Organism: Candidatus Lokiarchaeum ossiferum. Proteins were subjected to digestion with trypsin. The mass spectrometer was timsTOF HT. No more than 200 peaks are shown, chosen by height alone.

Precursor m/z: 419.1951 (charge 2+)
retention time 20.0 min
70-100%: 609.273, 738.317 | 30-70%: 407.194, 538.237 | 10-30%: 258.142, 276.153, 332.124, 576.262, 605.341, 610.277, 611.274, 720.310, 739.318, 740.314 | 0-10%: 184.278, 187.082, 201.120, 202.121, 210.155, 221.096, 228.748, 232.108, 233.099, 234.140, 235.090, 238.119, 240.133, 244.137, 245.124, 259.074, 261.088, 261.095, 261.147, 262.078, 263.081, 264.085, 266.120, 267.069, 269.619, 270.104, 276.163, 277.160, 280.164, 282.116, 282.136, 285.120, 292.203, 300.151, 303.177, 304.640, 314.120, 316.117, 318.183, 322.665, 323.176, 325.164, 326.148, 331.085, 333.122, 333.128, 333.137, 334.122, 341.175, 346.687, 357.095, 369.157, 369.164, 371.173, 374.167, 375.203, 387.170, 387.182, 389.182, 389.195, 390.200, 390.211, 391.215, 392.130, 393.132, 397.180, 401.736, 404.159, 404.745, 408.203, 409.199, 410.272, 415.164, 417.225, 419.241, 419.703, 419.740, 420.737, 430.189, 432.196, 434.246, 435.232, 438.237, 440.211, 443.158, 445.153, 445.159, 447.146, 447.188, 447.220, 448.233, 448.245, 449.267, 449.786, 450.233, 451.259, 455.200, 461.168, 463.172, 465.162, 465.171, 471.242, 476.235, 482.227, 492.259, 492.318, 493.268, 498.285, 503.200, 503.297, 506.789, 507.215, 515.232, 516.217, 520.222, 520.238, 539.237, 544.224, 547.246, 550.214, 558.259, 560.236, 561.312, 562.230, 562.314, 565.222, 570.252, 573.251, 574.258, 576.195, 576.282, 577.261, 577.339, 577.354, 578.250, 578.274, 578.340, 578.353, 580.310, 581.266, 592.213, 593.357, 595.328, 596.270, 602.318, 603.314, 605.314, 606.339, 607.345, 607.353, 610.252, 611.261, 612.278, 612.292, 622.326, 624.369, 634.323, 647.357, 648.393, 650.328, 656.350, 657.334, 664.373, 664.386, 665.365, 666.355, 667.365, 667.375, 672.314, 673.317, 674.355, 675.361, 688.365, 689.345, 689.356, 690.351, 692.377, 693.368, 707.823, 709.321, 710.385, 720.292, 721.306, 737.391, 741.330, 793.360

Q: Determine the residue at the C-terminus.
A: That is lysine (K).

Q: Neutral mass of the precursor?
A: 836.376 Da, calculated as (m/z − 1.00728) × 2.

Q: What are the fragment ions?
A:
a2+ 201.12
a2+ M+1 202.12
y2-H2O+ 258.14
int(ME) 261.09
y4++ 269.62
y2+ 276.15
b3+ 300.15
int(EAM) 332.12
int(EAM) M+1 333.13
int(AMM) 334.12
y3-H2O+ 389.18
int(MME) 392.13
int(MME) M+1 393.13
y3+ 407.19
y4-H2O+ 520.22
y4+ 538.24
y4+ M+1 539.24
b5-H2O+ 544.22
b5+ 562.23
y5+ 609.27
y5+ M+1 610.28
y6-H2O+ 720.31
y6+ 738.32
y6+ M+1 739.32
y6+ M+2 740.31

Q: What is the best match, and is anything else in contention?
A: VEAMMEK
ID confidence: 98%

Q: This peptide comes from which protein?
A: OsmC family peroxiredoxin (NEF87_001101, A0ABY6HMS8), residues 138 to 144.